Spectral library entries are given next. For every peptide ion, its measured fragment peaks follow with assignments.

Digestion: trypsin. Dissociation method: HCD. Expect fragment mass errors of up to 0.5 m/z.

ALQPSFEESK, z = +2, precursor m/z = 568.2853
120.1 13 imm F
129.1 16 y1-H2O
144.1 17
147.1 11 y1
157.1 82 a2
160.1 9
178.1 68
180.1 10
181.1 7
185.1 43 b2
207.1 13
209.1 8
210.1 36
212.0 14
234.1 23 y2
235.1 8
277.2 8
314.2 10
332.2 7
345.2 12 y3-H2O
363.2 12 y3
364.2 8
406.2 7
415.3 9
443.3 8
461.3 10
467.2 11
492.3 20 y4
493.3 9 y4 13C
572.4 7
590.3 16
639.4 14 y5
726.5 18 y6
727.4 9 y6 13C
805.4 13 y7-H2O
823.5 100 y7
824.5 40 y7 13C
933.6 7 y8-H2O
934.6 14 y8-NH3
935.5 8 y8-NH3 13C
Confidence: almost certain

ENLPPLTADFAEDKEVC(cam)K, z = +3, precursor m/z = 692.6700
147.1 21 y1
153.1 11
160.1 20
163.1 11
176.0 14
178.1 100
179.0 11
183.2 27
195.2 20
199.1 35
201.1 12
209.0 11
210.0 67
211.1 27
212.1 25
226.1 53 b2-H2O
227.2 16
244.1 55 b2
246.1 10
260.1 16
262.1 15
278.1 11
280.1 12
294.2 23
302.2 13
304.1 13
307.2 28 y2
308.3 14
406.2 10 y3
574.0 16
595.4 22
657.9 11
763.5 11 y13++
812.0 16 y14++
860.5 12 y15++
861.1 19
907.7 14
978.5 21 y8
1057.6 13
1125.8 11
Confidence: almost certain

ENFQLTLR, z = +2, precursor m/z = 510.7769
102.1 25 a1
120.1 77 imm F
129.1 34
143.2 14
160.1 8
175.1 47 y1
178.1 100
179.1 40
180.0 42
181.1 19
193.0 7
195.1 13
199.1 20
210.1 76
211.1 39
212.0 84
213.1 28
214.0 15
226.1 34 b2-H2O
227.1 10
234.2 9
244.1 27 b2
258.2 8
274.2 39
328.1 8
387.3 58
388.3 13
389.3 17 y3
389.9 9
498.4 9
501.8 13 p-H2O++
502.3 9
515.5 75
516.4 26
630.5 58 y5
631.5 17 y5 13C
777.6 36 y6
778.5 26
902.6 15
903.6 7
Confidence: almost certain